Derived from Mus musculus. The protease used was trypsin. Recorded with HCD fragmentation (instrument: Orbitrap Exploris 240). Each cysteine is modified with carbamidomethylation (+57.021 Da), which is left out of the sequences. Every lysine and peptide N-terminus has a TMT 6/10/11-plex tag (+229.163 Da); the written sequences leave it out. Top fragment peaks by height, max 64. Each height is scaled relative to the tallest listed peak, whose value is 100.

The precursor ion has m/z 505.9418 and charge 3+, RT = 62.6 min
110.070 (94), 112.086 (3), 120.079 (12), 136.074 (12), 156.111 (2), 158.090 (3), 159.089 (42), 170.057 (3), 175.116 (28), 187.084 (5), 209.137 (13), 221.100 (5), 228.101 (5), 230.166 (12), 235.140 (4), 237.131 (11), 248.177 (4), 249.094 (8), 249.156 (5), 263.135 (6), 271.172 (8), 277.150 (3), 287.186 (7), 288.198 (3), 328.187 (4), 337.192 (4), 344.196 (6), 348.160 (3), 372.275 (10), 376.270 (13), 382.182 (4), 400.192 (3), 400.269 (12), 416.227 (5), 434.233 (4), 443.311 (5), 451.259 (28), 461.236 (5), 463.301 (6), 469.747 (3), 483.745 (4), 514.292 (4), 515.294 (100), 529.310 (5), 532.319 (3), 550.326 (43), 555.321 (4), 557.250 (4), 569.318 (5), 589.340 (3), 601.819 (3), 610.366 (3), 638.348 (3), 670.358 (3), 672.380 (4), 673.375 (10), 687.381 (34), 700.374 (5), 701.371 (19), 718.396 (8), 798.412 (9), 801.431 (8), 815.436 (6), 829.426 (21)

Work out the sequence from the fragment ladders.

The precursor appears at m/z 505.9418 with charge 3+; its neutral mass is 1514.804 Da.

We read the y series from the C-terminus, starting from water plus a proton (19.018):
y1 175.116: +156.098 = R
y2 288.198: +113.082 = L/I
y3 451.259: +163.061 = Y
y4 550.326: +99.067 = V
y5 687.381: +137.055 = H
y6 815.436: +128.055 = Q
Subtract the last y ion from the whole peptide (MH+): 700.37 = unidentified residues

b ions in order from the N-terminus, measured from a proton (1.007):
b1 287.186: +286.179 = G with the terminal +229.16
b2 400.269: +113.083 = L/I
b3 515.294: +115.025 = D
b4 701.371: +186.077 = W
b5 829.426: +128.055 = Q

The matched peptide is GIDWQHVYLR, calculated mass 1514.820 Da. The mass differences alone cannot distinguish L from I.

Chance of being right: 99%
Interpreted peaks:
ion	m/z
imm H	110.070
imm R-NH3	112.086
imm Y	136.074
y1-NH3	158.090
imm W	159.089
y1	175.116
internal HV-CO	209.137
cleaved tag	230.166
internal VY-CO	235.140
internal HV	237.131
internal YL-CO	249.156
internal VY	263.135
y2-NH3	271.172
internal YL	277.150
b1	287.186
y2	288.198
y5++	344.196
a2	372.275
internal HVY	400.192
b2	400.269
y3-NH3	434.233
y3	451.259
b6++	483.745
b3	515.294
y4-H2O	532.319
y4	550.326
y5-NH3	670.358
a4	673.375
y5	687.381
b4	701.371
y6-NH3	798.412
a5	801.431
y6	815.436
b5	829.426